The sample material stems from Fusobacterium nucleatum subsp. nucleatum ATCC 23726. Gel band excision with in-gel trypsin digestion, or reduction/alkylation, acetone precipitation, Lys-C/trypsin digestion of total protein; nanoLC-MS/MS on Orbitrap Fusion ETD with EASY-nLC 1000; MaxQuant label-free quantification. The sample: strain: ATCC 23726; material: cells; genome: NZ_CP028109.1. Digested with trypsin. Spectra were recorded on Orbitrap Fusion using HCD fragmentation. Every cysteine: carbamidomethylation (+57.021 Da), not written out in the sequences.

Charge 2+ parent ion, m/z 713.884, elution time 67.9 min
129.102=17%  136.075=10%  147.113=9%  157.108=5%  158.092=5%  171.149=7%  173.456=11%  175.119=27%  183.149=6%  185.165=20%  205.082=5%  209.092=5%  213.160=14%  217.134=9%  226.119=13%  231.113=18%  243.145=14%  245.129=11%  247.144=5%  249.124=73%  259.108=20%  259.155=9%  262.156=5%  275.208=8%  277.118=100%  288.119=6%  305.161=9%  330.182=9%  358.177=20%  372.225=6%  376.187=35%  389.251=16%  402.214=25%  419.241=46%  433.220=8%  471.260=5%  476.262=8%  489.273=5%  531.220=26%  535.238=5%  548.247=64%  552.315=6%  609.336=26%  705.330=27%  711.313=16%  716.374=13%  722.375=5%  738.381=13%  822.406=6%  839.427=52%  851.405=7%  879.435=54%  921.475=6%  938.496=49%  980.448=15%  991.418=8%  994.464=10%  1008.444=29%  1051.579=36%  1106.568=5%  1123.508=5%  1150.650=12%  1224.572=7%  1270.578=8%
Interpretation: EFVIVTEGYNKK
Probability correct: 0.99
Mods: none
Chemical formula: C66H103N15O20
Explained intensity: 52%
Backbone bonds with an ion: 10 of 11
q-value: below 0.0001
Source protein: META domain protein (HMPREF0397_1592, D5REF7)
Position in protein: 52-63
Species: Fusobacterium nucleatum
Neutral mass: 1425.753 Da
Marked peaks: 147.113 y1 | 275.208 y2 | 389.251 y3 | 552.315 y4 | 609.336 y5 | 738.381 y6 | 839.427 y7 | 938.496 y8 | 1051.579 y9 | 1150.650 y10 | 277.118 b2 | 376.187 b3 | 489.273 b4 | 129.102 y1-18 | 372.225 y3-17 | 822.406 y7-17 | 921.475 y8-17 | 259.108 b2-18 | 358.177 b3-18 | 471.260 b4-18 | 249.124 a2 | 185.165 internal VI-28 | 213.160 internal VI | 243.145 internal NK | 247.144 internal FV | 288.119 internal TEG | 136.075 immonium Y
Likely interfering peptide: RFEDYPAEPFR (2+, m/z 713.84): 175.119 y1 | 419.241 y3 | 433.220 b3 | 548.247 b4 | 711.313 b5 | 716.374 y6 | 879.435 y7 | 994.464 y8 | 1008.444 b8 | 1123.508 y9 | 1270.578 y10